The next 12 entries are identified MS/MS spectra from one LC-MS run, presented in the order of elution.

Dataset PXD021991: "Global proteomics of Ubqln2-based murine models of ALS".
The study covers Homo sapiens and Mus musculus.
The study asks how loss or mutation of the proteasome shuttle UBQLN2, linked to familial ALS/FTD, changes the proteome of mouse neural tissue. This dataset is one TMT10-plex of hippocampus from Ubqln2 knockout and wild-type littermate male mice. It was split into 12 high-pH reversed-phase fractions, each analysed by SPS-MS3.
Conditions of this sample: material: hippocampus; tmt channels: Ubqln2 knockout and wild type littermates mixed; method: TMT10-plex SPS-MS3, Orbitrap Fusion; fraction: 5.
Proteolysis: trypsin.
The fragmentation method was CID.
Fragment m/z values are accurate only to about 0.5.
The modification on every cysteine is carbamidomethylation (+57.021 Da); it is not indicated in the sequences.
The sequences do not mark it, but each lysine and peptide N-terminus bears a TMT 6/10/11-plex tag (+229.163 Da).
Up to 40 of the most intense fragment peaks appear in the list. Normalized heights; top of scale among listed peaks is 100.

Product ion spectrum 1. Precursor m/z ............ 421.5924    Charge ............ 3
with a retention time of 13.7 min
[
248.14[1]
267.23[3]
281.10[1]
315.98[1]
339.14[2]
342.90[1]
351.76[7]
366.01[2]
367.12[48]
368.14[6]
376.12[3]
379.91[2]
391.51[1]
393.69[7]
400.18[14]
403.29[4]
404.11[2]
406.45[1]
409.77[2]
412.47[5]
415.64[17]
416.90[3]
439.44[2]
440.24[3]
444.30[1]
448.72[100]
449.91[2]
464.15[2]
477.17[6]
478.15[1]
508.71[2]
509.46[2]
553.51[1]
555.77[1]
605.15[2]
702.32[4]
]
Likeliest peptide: HPPPQTK
P(correct): 99%
Peak labels:
[
248.14[1] "?"
267.23[3] "?"
281.10[1] "?"
315.98[1] "?"
339.14[2] "?"
342.90[1] "?"
351.76[7] "y4^2"
366.01[2] "?"
367.12[48] "b1"
368.14[6] "b1 13C"
376.12[3] "y1"
379.91[2] "?"
391.51[1] "?"
393.69[7] "b5^2"
400.18[14] "y5^2"
403.29[4] "?"
404.11[2] "?"
406.45[1] "?"
409.77[2] "?"
412.47[5] "?"
415.64[17] "precursor-H2O^3"
416.90[3] "?"
439.44[2] "?"
440.24[3] "?"
444.30[1] "?"
448.72[100] "y6^2"
449.91[2] "?"
464.15[2] "?"
477.17[6] "y2"
478.15[1] "y2 13C"
508.71[2] "?"
509.46[2] "?"
553.51[1] "?"
555.77[1] "?"
605.15[2] "?"
702.32[4] "y4"
]

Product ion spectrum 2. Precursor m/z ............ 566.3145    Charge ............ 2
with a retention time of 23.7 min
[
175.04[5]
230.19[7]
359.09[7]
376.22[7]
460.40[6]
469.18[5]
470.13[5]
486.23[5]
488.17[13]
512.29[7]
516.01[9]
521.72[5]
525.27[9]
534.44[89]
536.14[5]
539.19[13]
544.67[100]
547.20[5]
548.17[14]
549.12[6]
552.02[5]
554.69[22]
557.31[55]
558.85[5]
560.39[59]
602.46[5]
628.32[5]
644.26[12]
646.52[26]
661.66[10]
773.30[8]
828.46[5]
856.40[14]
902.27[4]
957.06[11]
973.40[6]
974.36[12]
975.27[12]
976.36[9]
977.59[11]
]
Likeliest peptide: EEGTPLTR
P(correct): 98%
Peak labels:
[
175.04[5] "y1"
230.19[7] "?"
359.09[7] "b1"
376.22[7] "?"
460.40[6] "?"
469.18[5] "y4-NH3"
470.13[5] "?"
486.23[5] "y4"
488.17[13] "b2"
512.29[7] "?"
516.01[9] "?"
521.72[5] "?"
525.27[9] "?"
534.44[89] "?"
536.14[5] "?"
539.19[13] "?"
544.67[100] "?"
547.20[5] "?"
548.17[14] "?"
549.12[6] "?"
552.02[5] "?"
554.69[22] "?"
557.31[55] "precursor-H2O^2"
558.85[5] "?"
560.39[59] "?"
602.46[5] "?"
628.32[5] "b4-H2O"
644.26[12] "y6"
646.52[26] "?"
661.66[10] "?"
773.30[8] "y7"
828.46[5] "a6"
856.40[14] "b6"
902.27[4] "?"
957.06[11] "?"
973.40[6] "?"
974.36[12] "?"
975.27[12] "?"
976.36[9] "?"
977.59[11] "?"
]

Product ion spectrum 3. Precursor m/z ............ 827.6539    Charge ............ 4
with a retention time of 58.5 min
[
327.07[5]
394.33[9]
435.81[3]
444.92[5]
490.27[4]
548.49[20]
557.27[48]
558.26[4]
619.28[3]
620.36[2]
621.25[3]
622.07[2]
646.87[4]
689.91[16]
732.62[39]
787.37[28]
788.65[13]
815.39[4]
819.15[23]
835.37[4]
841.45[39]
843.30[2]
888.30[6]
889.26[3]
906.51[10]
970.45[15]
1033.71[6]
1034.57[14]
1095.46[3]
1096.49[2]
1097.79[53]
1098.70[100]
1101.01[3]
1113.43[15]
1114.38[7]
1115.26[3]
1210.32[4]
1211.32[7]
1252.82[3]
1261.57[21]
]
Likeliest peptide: MQVDQEEPHTEEQQQQPQTPAENK
P(correct): 90%
Peak labels:
[
327.07[5] "?"
394.33[9] "y5^2"
435.81[3] "?"
444.92[5] "?"
490.27[4] "y2"
548.49[20] "?"
557.27[48] "y8^2"
558.26[4] "?"
619.28[3] "y3"
620.36[2] "?"
621.25[3] "y9^2"
622.07[2] "?"
646.87[4] "?"
689.91[16] "?"
732.62[39] "?"
787.37[28] "y5"
788.65[13] "?"
815.39[4] "?"
819.15[23] "?"
835.37[4] "?"
841.45[39] "b12^2"
843.30[2] "?"
888.30[6] "y6"
889.26[3] "y6 13C"
906.51[10] "?"
970.45[15] "?"
1033.71[6] "b15^2"
1034.57[14] "?"
1095.46[3] "y8-H2O"
1096.49[2] "?"
1097.79[53] "b16^2"
1098.70[100] "?"
1101.01[3] "y17-H2O^2"
1113.43[15] "y8"
1114.38[7] "y8 13C"
1115.26[3] "?"
1210.32[4] "b18^2"
1211.32[7] "?"
1252.82[3] "?"
1261.57[21] "b19^2"
]

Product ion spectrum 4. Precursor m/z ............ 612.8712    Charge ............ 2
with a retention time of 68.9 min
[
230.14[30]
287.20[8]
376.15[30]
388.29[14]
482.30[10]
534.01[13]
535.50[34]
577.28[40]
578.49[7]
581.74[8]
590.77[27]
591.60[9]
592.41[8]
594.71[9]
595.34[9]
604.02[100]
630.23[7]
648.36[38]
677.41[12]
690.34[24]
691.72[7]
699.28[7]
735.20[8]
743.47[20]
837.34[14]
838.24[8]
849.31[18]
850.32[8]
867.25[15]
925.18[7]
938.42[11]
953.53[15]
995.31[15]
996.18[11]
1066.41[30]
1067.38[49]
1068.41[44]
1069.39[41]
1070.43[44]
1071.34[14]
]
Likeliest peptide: GTFLSNK
P(correct): 98%
Peak labels:
[
230.14[30] "?"
287.20[8] "b1"
376.15[30] "y1"
388.29[14] "b2"
482.30[10] "?"
534.01[13] "?"
535.50[34] "b3"
577.28[40] "y3"
578.49[7] "?"
581.74[8] "?"
590.77[27] "?"
591.60[9] "?"
592.41[8] "?"
594.71[9] "?"
595.34[9] "?"
604.02[100] "precursor-H2O^2"
630.23[7] "b4-H2O"
648.36[38] "b4"
677.41[12] "?"
690.34[24] "y4"
691.72[7] "?"
699.28[7] "?"
735.20[8] "b5"
743.47[20] "?"
837.34[14] "y5"
838.24[8] "y5 13C"
849.31[18] "b6"
850.32[8] "b6 13C"
867.25[15] "?"
925.18[7] "?"
938.42[11] "y6"
953.53[15] "?"
995.31[15] "?"
996.18[11] "?"
1066.41[30] "?"
1067.38[49] "?"
1068.41[44] "?"
1069.39[41] "?"
1070.43[44] "?"
1071.34[14] "?"
]

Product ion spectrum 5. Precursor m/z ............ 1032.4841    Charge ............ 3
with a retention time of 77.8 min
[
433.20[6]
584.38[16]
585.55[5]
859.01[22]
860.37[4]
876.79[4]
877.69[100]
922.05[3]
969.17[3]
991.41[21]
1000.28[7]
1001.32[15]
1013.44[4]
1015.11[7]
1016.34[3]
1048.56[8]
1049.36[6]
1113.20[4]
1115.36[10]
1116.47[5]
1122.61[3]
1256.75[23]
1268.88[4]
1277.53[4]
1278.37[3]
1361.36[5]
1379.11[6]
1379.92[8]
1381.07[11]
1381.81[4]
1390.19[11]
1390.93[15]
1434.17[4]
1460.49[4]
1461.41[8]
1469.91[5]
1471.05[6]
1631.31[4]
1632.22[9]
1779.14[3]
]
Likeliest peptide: SPQGSSESTSSDKEDDEATDYVFR
P(correct): 90%
Peak labels:
[
433.20[6] "?"
584.38[16] "y4"
585.55[5] "y4 13C"
859.01[22] "y12^2"
860.37[4] "?"
876.79[4] "?"
877.69[100] "?"
922.05[3] "?"
969.17[3] "?"
991.41[21] "b15^2"
1000.28[7] "y8"
1001.32[15] "?"
1013.44[4] "?"
1015.11[7] "?"
1016.34[3] "?"
1048.56[8] "b16^2"
1049.36[6] "?"
1113.20[4] "b17^2"
1115.36[10] "y9"
1116.47[5] "y9 13C"
1122.61[3] "?"
1256.75[23] "b20^2"
1268.88[4] "?"
1277.53[4] "y21^2"
1278.37[3] "?"
1361.36[5] "?"
1379.11[6] "?"
1379.92[8] "?"
1381.07[11] "y23-H2O^2"
1381.81[4] "?"
1390.19[11] "y23^2"
1390.93[15] "?"
1434.17[4] "?"
1460.49[4] "?"
1461.41[8] "b23^2"
1469.91[5] "?"
1471.05[6] "?"
1631.31[4] "?"
1632.22[9] "?"
1779.14[3] "?"
]

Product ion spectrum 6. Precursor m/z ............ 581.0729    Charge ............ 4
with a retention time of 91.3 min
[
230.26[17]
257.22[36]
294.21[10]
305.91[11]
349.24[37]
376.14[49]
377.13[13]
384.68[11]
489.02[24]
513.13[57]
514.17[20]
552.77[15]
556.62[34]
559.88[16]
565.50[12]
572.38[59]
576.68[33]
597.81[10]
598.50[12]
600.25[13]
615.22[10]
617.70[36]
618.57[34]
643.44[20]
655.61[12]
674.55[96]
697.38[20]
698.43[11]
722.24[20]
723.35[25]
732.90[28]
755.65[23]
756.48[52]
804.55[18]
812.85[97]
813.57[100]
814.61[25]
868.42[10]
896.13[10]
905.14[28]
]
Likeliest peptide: KPNCFELYNPSHK
P(correct): 99%
Peak labels:
[
230.26[17] "?"
257.22[36] "y2^2"
294.21[10] "b1^2"
305.91[11] "?"
349.24[37] "y4^2"
376.14[49] "y1"
377.13[13] "y1 13C"
384.68[11] "?"
489.02[24] "?"
513.13[57] "y2"
514.17[20] "y2 13C"
552.77[15] "?"
556.62[34] "?"
559.88[16] "?"
565.50[12] "?"
572.38[59] "?"
576.68[33] "precursor-H2O^4"
597.81[10] "?"
598.50[12] "?"
600.25[13] "y3"
615.22[10] "?"
617.70[36] "b6^2"
618.57[34] "?"
643.44[20] "?"
655.61[12] "?"
674.55[96] "b7^2"
697.38[20] "y4"
698.43[11] "y4 13C"
722.24[20] "?"
723.35[25] "?"
732.90[28] "?"
755.65[23] "?"
756.48[52] "?"
804.55[18] "?"
812.85[97] "b9^2"
813.57[100] "?"
814.61[25] "?"
868.42[10] "y12^2"
896.13[10] "?"
905.14[28] "b11^2"
]

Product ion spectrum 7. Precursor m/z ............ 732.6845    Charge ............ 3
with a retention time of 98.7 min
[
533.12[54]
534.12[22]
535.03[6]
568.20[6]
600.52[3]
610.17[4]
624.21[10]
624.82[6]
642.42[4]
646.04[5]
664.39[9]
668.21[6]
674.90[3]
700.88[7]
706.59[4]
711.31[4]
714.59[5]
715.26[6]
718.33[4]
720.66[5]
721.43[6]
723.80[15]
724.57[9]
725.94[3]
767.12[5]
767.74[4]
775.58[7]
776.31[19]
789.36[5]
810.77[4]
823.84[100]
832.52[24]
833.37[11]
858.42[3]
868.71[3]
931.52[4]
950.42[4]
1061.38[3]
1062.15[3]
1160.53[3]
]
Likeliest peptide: SQCLASGQWSDTLPTCR
P(correct): 90%
Peak labels:
[
533.12[54] "y4"
534.12[22] "y4 13C"
535.03[6] "?"
568.20[6] "y9^2"
600.52[3] "?"
610.17[4] "?"
624.21[10] "b9^2"
624.82[6] "?"
642.42[4] "?"
646.04[5] "?"
664.39[9] "?"
668.21[6] "?"
674.90[3] "?"
700.88[7] "?"
706.59[4] "?"
711.31[4] "?"
714.59[5] "?"
715.26[6] "?"
718.33[4] "b4"
720.66[5] "?"
721.43[6] "?"
723.80[15] "?"
724.57[9] "?"
725.94[3] "?"
767.12[5] "?"
767.74[4] "?"
775.58[7] "?"
776.31[19] "b12^2"
789.36[5] "b5"
810.77[4] "?"
823.84[100] "b13-H2O^2"
832.52[24] "b13^2"
833.37[11] "?"
858.42[3] "b6-H2O"
868.71[3] "?"
931.52[4] "?"
950.42[4] "?"
1061.38[3] "b8"
1062.15[3] "?"
1160.53[3] "?"
]

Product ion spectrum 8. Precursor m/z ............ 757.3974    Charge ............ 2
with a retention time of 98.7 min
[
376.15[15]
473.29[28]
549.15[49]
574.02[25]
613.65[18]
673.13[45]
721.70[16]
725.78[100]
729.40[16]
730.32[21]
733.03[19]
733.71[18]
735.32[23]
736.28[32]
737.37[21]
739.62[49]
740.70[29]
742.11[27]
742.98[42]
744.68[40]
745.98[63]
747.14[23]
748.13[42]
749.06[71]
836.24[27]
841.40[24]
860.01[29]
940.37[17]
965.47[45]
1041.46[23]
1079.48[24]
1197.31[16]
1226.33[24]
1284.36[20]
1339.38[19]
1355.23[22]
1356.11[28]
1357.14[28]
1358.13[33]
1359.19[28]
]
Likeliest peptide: SQEVYENFLR
P(correct): 99%
Peak labels:
[
376.15[15] "?"
473.29[28] "?"
549.15[49] "y4"
574.02[25] "b3"
613.65[18] "?"
673.13[45] "b4"
721.70[16] "?"
725.78[100] "?"
729.40[16] "?"
730.32[21] "?"
733.03[19] "?"
733.71[18] "?"
735.32[23] "?"
736.28[32] "?"
737.37[21] "?"
739.62[49] "?"
740.70[29] "?"
742.11[27] "?"
742.98[42] "?"
744.68[40] "?"
745.98[63] "?"
747.14[23] "?"
748.13[42] "precursor-H2O^2"
749.06[71] "precursor-NH3^2"
836.24[27] "b5"
841.40[24] "y6"
860.01[29] "?"
940.37[17] "y7"
965.47[45] "b6"
1041.46[23] "?"
1079.48[24] "b7"
1197.31[16] "y9"
1226.33[24] "b8"
1284.36[20] "?"
1339.38[19] "b9"
1355.23[22] "?"
1356.11[28] "?"
1357.14[28] "?"
1358.13[33] "?"
1359.19[28] "?"
]

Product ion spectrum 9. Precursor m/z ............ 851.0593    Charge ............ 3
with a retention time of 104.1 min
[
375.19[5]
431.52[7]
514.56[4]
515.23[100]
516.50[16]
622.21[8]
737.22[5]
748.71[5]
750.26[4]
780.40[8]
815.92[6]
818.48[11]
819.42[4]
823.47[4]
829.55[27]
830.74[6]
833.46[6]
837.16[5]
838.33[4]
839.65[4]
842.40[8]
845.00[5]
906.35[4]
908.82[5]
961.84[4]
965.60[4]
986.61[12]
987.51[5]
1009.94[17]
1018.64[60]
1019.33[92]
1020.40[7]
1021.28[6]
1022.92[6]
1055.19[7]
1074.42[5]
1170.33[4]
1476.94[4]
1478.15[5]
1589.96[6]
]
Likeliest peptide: IGDPHLVICM(ox)DCSADTMTNR
P(correct): 90%
Peak labels:
[
375.19[5] "b5^2"
431.52[7] "?"
514.56[4] "?"
515.23[100] "b3"
516.50[16] "?"
622.21[8] "y5"
737.22[5] "y6"
748.71[5] "b11^2"
750.26[4] "?"
780.40[8] "?"
815.92[6] "?"
818.48[11] "?"
819.42[4] "?"
823.47[4] "?"
829.55[27] "?"
830.74[6] "?"
833.46[6] "?"
837.16[5] "?"
838.33[4] "?"
839.65[4] "?"
842.40[8] "?"
845.00[5] "?"
906.35[4] "?"
908.82[5] "?"
961.84[4] "?"
965.60[4] "b15^2"
986.61[12] "?"
987.51[5] "?"
1009.94[17] "y17-H2O^2"
1018.64[60] "?"
1019.33[92] "y17^2"
1020.40[7] "?"
1021.28[6] "?"
1022.92[6] "?"
1055.19[7] "y9"
1074.42[5] "b8"
1170.33[4] "y10"
1476.94[4] "?"
1478.15[5] "?"
1589.96[6] "?"
]

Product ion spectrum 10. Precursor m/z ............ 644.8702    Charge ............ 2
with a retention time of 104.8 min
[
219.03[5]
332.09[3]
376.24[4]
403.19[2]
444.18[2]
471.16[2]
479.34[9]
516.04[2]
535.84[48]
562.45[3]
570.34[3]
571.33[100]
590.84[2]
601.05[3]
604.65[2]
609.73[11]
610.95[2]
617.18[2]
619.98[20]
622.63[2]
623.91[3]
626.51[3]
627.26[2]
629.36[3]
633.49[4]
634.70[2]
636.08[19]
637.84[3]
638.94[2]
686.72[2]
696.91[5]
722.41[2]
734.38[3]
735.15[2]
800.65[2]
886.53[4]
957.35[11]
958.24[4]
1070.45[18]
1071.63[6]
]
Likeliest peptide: LQSTNLALAE
P(correct): 99%
Peak labels:
[
219.03[5] "y2"
332.09[3] "y3"
376.24[4] "?"
403.19[2] "y4"
444.18[2] "?"
471.16[2] "?"
479.34[9] "?"
516.04[2] "?"
535.84[48] "?"
562.45[3] "?"
570.34[3] "?"
571.33[100] "?"
590.84[2] "?"
601.05[3] "?"
604.65[2] "?"
609.73[11] "?"
610.95[2] "?"
617.18[2] "?"
619.98[20] "?"
622.63[2] "?"
623.91[3] "?"
626.51[3] "?"
627.26[2] "?"
629.36[3] "?"
633.49[4] "?"
634.70[2] "?"
636.08[19] "precursor-H2O^2"
637.84[3] "?"
638.94[2] "?"
686.72[2] "?"
696.91[5] "?"
722.41[2] "?"
734.38[3] "?"
735.15[2] "?"
800.65[2] "?"
886.53[4] "b6"
957.35[11] "b7"
958.24[4] "b7 13C"
1070.45[18] "b8"
1071.63[6] "b8 13C"
]

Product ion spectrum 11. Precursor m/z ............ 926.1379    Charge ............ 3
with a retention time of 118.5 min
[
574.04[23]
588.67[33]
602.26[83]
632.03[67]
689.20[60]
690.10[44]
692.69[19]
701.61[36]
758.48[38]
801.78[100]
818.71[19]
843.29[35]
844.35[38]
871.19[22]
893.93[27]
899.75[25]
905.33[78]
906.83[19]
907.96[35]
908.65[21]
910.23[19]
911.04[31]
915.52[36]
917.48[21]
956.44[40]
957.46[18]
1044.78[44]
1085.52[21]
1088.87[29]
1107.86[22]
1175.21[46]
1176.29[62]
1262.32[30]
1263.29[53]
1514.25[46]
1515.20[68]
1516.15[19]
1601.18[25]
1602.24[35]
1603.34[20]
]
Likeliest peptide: AAGDTVVIENSDISPEMESPEK
P(correct): 90%
Peak labels:
[
574.04[23] "?"
588.67[33] "?"
602.26[83] "y3"
632.03[67] "?"
689.20[60] "y4"
690.10[44] "?"
692.69[19] "b12-H2O^2 or b12-NH3^2"
701.61[36] "b12^2"
758.48[38] "?"
801.78[100] "b14^2"
818.71[19] "?"
843.29[35] "b7"
844.35[38] "?"
871.19[22] "?"
893.93[27] "?"
899.75[25] "?"
905.33[78] "b16-H2O^2"
906.83[19] "?"
907.96[35] "?"
908.65[21] "?"
910.23[19] "?"
911.04[31] "y14^2"
915.52[36] "?"
917.48[21] "?"
956.44[40] "b8"
957.46[18] "b8 13C"
1044.78[44] "b18^2"
1085.52[21] "b9"
1088.87[29] "?"
1107.86[22] "y18-H2O^2"
1175.21[46] "?"
1176.29[62] "?"
1262.32[30] "y9"
1263.29[53] "?"
1514.25[46] "?"
1515.20[68] "?"
1516.15[19] "?"
1601.18[25] "?"
1602.24[35] "?"
1603.34[20] "?"
]

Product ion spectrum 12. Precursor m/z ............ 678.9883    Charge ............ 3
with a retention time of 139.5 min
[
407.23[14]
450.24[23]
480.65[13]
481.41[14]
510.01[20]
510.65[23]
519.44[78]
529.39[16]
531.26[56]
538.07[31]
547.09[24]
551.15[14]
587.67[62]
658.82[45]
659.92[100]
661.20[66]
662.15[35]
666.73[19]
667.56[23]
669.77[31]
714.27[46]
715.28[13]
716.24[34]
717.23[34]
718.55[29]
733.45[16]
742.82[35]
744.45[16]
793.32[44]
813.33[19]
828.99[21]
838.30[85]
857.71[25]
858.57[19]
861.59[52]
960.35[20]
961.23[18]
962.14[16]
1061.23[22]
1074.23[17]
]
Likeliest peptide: DEEDEDVLFYTFQR
P(correct): 90%
Peak labels:
[
407.23[14] "?"
450.24[23] "y3"
480.65[13] "?"
481.41[14] "?"
510.01[20] "?"
510.65[23] "?"
519.44[78] "?"
529.39[16] "?"
531.26[56] "b7^2"
538.07[31] "?"
547.09[24] "?"
551.15[14] "y4"
587.67[62] "b8^2"
658.82[45] "?"
659.92[100] "?"
661.20[66] "b9^2"
662.15[35] "?"
666.73[19] "?"
667.56[23] "?"
669.77[31] "?"
714.27[46] "y5"
715.28[13] "y5 13C"
716.24[34] "?"
717.23[34] "?"
718.55[29] "?"
733.45[16] "?"
742.82[35] "b10^2"
744.45[16] "?"
793.32[44] "b11^2"
813.33[19] "?"
828.99[21] "?"
838.30[85] "?"
857.71[25] "?"
858.57[19] "?"
861.59[52] "y6"
960.35[20] "?"
961.23[18] "?"
962.14[16] "?"
1061.23[22] "?"
1074.23[17] "?"
]